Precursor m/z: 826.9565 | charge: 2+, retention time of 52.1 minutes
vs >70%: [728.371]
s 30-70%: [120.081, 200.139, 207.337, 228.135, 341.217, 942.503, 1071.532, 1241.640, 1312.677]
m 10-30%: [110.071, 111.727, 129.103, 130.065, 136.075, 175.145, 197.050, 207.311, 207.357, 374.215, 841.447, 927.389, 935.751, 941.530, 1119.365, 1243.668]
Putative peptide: NLLAGLETLPQEAQR
Conf.: confident, 99%
PTMs: none; Chemical formula: C71H121N21O24; Error: +5.5 ppm; Intensity explained: 60%; Bonds covered: 8 of 14; Observed mass: 1651.898 Da
Interpreted peaks: a2 200.139; b2 228.135; b3 341.217; y3 374.215; y6 728.371; y7 841.447; y8 942.503; y9 1071.532; y11 1241.640; y12 1312.677

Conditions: Proteins were proteolysed with trypsin. Measured on Q Exactive (HCD).